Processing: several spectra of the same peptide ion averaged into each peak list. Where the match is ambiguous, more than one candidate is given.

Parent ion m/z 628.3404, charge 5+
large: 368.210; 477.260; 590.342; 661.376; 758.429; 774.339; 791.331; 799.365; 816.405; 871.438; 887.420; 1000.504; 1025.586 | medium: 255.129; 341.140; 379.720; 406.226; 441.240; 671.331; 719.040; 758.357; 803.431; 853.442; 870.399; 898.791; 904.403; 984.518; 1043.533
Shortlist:
1. LTTKPNESLYEQKPEEPKPAVPALAASTK	0.90
Matched intensity: 51%
Bonds covered: 10 of 28
Stretches of unproven order: L1-K4, P5-S8, Y10-K13, P14-K18, P19-V21, A26-K29
Identified fragments: 341.140 is internal-PNE, 379.720 is y8 2+, 406.226 is y4, 441.240 is internal-TKPN, 477.260 is y5, 590.342 is y6, 661.376 is y7, 758.429 is y8, 803.431 is y16 2+, 871.438 is b8, 898.791 is y25 3+, 984.518 is b9, 1025.586 is y11

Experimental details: The sample material stems from Zea mays. Frag. method: CID.